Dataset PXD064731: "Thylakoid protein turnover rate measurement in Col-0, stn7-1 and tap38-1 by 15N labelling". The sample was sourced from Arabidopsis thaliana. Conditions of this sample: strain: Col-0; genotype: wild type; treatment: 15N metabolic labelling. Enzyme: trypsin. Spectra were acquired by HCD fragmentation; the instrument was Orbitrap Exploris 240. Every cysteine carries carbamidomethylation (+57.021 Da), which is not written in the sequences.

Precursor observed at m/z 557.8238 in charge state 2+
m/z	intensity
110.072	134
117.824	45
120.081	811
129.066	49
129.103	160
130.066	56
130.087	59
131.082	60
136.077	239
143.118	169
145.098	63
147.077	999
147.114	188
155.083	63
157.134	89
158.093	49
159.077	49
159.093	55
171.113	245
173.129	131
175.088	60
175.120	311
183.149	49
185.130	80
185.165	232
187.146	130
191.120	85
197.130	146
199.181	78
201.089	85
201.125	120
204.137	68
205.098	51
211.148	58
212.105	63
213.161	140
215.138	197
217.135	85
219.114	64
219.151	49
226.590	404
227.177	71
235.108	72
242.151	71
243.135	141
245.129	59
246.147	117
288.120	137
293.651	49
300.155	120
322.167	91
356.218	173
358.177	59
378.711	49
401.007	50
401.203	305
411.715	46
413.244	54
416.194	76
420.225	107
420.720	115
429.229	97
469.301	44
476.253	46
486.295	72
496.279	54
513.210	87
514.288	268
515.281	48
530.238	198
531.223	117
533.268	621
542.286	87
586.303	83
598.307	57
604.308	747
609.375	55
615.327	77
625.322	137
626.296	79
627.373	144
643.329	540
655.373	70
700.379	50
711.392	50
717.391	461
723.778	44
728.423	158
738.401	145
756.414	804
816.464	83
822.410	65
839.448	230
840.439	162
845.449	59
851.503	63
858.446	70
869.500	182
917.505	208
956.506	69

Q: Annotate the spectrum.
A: 147.077 y2; 246.147 y3; 215.138 b2; 401.203 b4; 514.288 b5; 627.373 b6; 756.414 b7; 869.500 b8; 129.066 y2-H2O; 197.130 b2-H2O; 496.279 b5-H2O; 738.401 b7-H2O; 187.146 a2; 486.295 a5; 728.423 a7; 288.120 internal TGE; 300.155 internal GEI; 356.218 internal EIL; 413.244 internal GEIL; 469.301 internal ILEI

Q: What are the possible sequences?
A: ITGEILEIVAG
Probability: 0.95